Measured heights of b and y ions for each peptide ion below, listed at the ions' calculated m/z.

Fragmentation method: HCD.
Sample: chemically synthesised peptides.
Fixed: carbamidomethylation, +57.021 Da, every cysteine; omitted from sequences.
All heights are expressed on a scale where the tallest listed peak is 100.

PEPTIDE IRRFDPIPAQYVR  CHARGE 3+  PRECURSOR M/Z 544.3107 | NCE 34
175.119	2	y1
213.650	1	b3^2
270.192	1	b2
274.187	1	y2
287.185	1	b4^2
344.698	100	b5^2
367.203	2	y6^2
393.224	2	b6^2
426.294	1	b3
437.251	1	y3
449.767	2	b7^2
498.293	1	b8^2
533.811	1	b9^2
565.309	1	y4
573.362	1	b4
597.841	2	b10^2
636.346	1	y5
679.372	1	b11^2
681.370	1	y11^2
688.389	1	b5
728.907	1	b12^2
733.399	7	y6
785.442	1	b6
846.483	1	y7
898.526	1	b7
943.536	22	y8

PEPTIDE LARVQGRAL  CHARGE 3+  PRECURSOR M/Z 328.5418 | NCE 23
132.102	1	y1
171.118	1	b3^2
185.128	1	b2
203.139	1	y2
220.653	1	b4^2
284.682	1	b5^2
322.198	1	y6^2
341.230	1	b3
359.240	1	y3
391.243	1	b7^2
400.248	10	y7^2
416.262	3	y4
426.762	1	b8^2
435.767	100	y8^2
440.298	1	b4
544.320	1	y5
568.357	1	b5
643.389	1	y6

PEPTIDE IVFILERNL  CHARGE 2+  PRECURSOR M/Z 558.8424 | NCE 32
132.102	1	y1
213.160	51	b2
246.145	1	y2
322.690	1	y5^2
360.228	20	b3
379.232	1	y6^2
402.246	10	y3
436.274	1	b7^2
452.766	1	y7^2
473.312	3	b4
531.289	25	y4
644.373	71	y5
757.457	35	y6
871.540	1	b7
904.525	100	y7
985.583	1	b8
1003.594	10	y8

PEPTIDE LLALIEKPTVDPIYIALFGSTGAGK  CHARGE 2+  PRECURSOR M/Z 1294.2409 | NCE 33
227.175	33	b2
298.213	100	b3
332.193	12	y4
411.297	73	b4
524.381	14	b5
577.294	25	y7
653.423	17	b6
702.429	8	b13^2
724.362	24	y8
837.446	12	y9
908.484	27	y10
968.033	9	y19^2
1193.714	11	b11
1394.768	38	y14
1509.795	9	y15
1806.964	36	y18

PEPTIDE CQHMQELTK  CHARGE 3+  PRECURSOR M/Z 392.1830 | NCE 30
147.113	100	y1
213.581	6	b3^2
248.160	68	y2
343.131	8	b5^2
361.245	33	y3
407.652	8	b6^2
426.155	53	b3
443.726	17	y7^2
490.287	31	y4
557.196	24	b4
618.346	19	y5
685.254	7	b5
749.386	19	y6
814.297	21	b6

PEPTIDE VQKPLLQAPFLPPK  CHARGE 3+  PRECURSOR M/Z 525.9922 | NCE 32
147.113	4	y1
171.113	1	y3^2
228.134	14	b2
244.166	14	y2
283.687	1	b5^2
340.229	2	b6^2
341.218	100	y3
349.715	29	y6^2
356.229	1	b3
385.234	2	y7^2
404.258	4	b7^2
439.777	2	b8^2
453.282	1	b4
454.302	11	y4
488.303	1	b9^2
561.837	1	b10^2
566.366	4	b5
601.371	6	y5
610.874	4	y11^2
666.906	1	b12^2
674.921	10	y12^2
679.450	6	b6
698.424	43	y6
738.951	1	y13^2
769.461	14	y7
807.509	3	b7
878.546	3	b8
897.519	6	y8
1010.603	3	y9
1122.667	1	b10
1123.687	1	y10
1220.740	6	y11
1235.751	1	b11

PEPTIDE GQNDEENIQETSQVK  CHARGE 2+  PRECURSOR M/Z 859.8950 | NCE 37
147.113	31	y1
186.087	100	b2
246.181	49	y2
300.130	12	b3
374.240	22	y3
461.272	75	y4
562.320	72	y5
691.362	62	y6
819.421	65	y7
932.505	32	y8
1046.548	42	y9
1175.590	32	y10
1304.633	12	y11

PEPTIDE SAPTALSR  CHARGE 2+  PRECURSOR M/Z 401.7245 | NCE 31
159.076	15	b2
175.119	13	y1
256.129	1	b3
262.151	6	y2
274.164	1	y5^2
322.690	66	y6^2
357.177	1	b4
358.208	2	y7^2
375.235	14	y3
446.272	67	y4
547.320	100	y5
644.373	57	y6
715.410	1	y7

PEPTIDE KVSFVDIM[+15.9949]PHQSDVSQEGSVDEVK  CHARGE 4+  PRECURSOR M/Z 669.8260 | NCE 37
147.113	47	y1
228.171	26	b2
246.181	49	y2
315.203	12	b3
338.679	2	y6^2
338.687	2	b6^2
375.224	23	y3
462.271	11	b4
490.251	57	y4
539.257	2	y10^2
561.340	16	b5
585.802	10	b10^2
589.319	23	y5
649.832	12	b11^2
676.351	51	y6
676.366	51	b6
693.348	6	b12^2
733.373	100	y7
750.861	77	b13^2
789.451	17	b7
800.395	16	b14^2
843.911	5	b15^2
862.415	44	y8
936.486	11	b8
990.474	6	y9
1170.598	6	b10
1181.547	4	y21^2

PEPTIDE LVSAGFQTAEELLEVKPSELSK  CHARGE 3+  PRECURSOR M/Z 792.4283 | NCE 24
147.113	1	y1
213.160	40	b2
234.145	2	y2
300.192	10	b3
347.229	1	y3
371.229	3	b4
394.729	1	y7^2
428.250	2	b5
444.263	1	y8^2
508.785	1	y9^2
563.304	1	y5
565.327	1	y10^2
575.319	2	b6
621.869	1	y11^2
660.356	8	y6
686.390	1	y12^2
703.377	1	b7
750.911	3	y13^2
786.430	18	y14^2
788.451	5	y7
804.425	1	b8
836.954	14	y15^2
875.462	1	b9
887.520	3	y8
900.983	19	y16^2
974.517	14	y17^2
1003.028	38	y18^2
1016.562	3	y9
1038.547	16	y19^2
1082.063	100	y20^2
1129.646	2	y10
1131.597	4	y21^2
1133.547	1	b11
1242.730	1	y11
1246.631	1	b12
1371.773	1	y12
1500.816	1	y13
1571.853	1	y14
1672.900	1	y15

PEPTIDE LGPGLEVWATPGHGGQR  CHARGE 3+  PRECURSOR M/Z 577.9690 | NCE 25
171.113	26	b2
175.119	3	y1
268.166	12	b3
277.643	13	y5^2
303.178	1	y2
306.154	2	y6^2
325.187	23	b4
354.680	90	y7^2
360.199	3	y3
405.204	34	y8^2
417.220	17	y4
438.271	29	b5
440.723	19	y9^2
533.763	89	y10^2
554.279	5	y5
567.314	13	b6
583.297	71	y11^2
611.301	10	y6
647.818	100	y12^2
658.343	1	b13^2
666.382	13	b7
686.854	1	b14^2
704.360	28	y13^2
708.354	85	y7
732.871	49	y14^2
781.397	58	y15^2
809.401	18	y8
809.908	63	y16^2
852.461	4	b8
880.438	15	y9
923.499	7	b9
1024.546	3	b10
1066.518	8	y10
1165.586	2	y11
1178.620	1	b12
1294.629	1	y12